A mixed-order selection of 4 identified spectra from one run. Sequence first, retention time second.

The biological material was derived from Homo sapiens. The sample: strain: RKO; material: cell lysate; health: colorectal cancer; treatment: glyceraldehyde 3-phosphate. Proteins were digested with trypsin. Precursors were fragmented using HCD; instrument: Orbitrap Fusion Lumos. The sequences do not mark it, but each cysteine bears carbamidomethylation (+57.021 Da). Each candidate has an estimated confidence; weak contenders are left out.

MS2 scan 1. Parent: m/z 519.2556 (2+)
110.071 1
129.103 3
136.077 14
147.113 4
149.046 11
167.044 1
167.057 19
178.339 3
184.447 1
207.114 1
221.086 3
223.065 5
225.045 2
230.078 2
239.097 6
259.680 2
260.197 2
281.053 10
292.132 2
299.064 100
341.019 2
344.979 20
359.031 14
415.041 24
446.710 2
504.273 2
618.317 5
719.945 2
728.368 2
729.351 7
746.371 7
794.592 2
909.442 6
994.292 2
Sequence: GAYQNN(deam)EIK
Probability correct: 0.90
Next best: GAYQN(deam)NEIK (confidence 0.05)
Fragment assignments for the leading candidate: 136.077 (imm Y), 729.351 (y6-NH3+), 746.371 (y6+), 909.442 (y7+), 618.317 (y5+), 147.113 (y1+), 129.103 (y1-H2O+), 260.197 (y2+), 504.273 (y4+), 728.368 (y6-H2O+), 292.132 (b3+), 446.710 (y7-NH3++)
RT: 22.6 min

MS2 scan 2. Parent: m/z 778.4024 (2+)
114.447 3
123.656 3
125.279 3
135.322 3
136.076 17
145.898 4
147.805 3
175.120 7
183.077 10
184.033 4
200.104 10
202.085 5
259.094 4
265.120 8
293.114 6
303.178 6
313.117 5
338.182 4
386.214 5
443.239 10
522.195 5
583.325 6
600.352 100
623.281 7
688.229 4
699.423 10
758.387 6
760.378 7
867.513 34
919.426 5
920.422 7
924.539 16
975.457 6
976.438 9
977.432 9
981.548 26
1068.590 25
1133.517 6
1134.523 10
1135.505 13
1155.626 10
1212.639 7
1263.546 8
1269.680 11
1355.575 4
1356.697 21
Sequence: AQSGGSSGGPAVPTVQR
Probability correct: 0.99
Next best: none
Fragment assignments: 600.352 (y5+), 867.513 (y8+), 981.548 (y10+), 1068.590 (y11+), 1356.697 (y15+), 924.539 (y9+), 1269.680 (y14+), 699.423 (y6+), 200.104 (b2+), 183.077 (b2-NH3+), 1155.626 (y12+), 175.120 (y1+), 1212.639 (y13+), 303.178 (y2+), 583.325 (y5-NH3+), 202.085 (int SGG)
RT: 39.2 min

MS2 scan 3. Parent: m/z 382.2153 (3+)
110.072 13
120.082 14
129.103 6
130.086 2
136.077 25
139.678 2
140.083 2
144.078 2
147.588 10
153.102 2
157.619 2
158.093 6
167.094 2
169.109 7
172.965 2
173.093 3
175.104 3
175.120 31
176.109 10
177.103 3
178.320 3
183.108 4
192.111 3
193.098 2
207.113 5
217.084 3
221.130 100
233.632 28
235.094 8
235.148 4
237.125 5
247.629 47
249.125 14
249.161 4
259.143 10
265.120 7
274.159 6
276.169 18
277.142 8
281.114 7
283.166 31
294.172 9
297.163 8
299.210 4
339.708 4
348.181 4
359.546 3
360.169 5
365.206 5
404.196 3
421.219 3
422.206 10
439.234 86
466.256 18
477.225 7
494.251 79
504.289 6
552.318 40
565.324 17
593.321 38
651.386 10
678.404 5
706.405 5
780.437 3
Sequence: HRAQ(deam)VIYTR
Probability correct: 0.99
Next best: none
Fragment assignments: 439.234 (y3+), 494.251 (b4+), 247.629 (b4++), 552.318 (y4+), 593.321 (b5+), 175.120 (y1+), 136.077 (imm Y), 276.169 (y2+), 466.256 (a4+), 565.324 (a5+), 110.072 (imm H), 422.206 (y3-NH3+), 259.143 (y2-NH3+), 651.386 (y5+), 147.588 (b2++), 294.172 (b2+), 297.163 (b5++), 277.142 (b2-NH3+), 477.225 (b4-NH3+), 265.120 (int YT), 504.289 (y8++), 158.093 (y1-NH3+), 365.206 (b3+), 706.405 (b6+), 237.125 (int YT-CO), 183.108 (b3++), 348.181 (b3-NH3+), 780.437 (y6+), 421.219 (y3-H2O+)
RT: 16.8 min

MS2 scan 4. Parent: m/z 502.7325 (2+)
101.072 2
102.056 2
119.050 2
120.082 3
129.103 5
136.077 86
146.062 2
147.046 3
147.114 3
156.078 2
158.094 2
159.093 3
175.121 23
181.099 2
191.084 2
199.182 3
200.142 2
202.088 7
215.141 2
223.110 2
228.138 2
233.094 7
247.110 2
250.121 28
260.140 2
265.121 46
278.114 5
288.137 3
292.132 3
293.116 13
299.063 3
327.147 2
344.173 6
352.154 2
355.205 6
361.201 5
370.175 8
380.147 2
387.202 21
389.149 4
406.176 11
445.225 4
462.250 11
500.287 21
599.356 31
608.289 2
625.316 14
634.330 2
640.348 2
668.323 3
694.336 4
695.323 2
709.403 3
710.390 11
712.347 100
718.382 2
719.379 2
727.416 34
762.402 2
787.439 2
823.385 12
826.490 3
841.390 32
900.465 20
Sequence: YESYTWR
Probability correct: 0.99
Next best: none
Fragment assignments: 712.347 (y5+), 136.077 (imm Y), 265.121 (a2+), 841.390 (y6+), 175.121 (y1+), 625.316 (y4+), 293.116 (b2+), 823.385 (y6-H2O+), 462.250 (y3+), 344.173 (y2-NH3+), 361.201 (y2+), 445.225 (y3-NH3+), 694.336 (y5-H2O+), 159.093 (imm W), 288.137 (int TW), 158.094 (y1-NH3+), 260.140 (int TW-CO), 352.154 (a3+), 695.323 (y5-NH3+), 102.056 (imm E), 608.289 (y4-NH3+), 380.147 (b3+)
RT: 43.8 min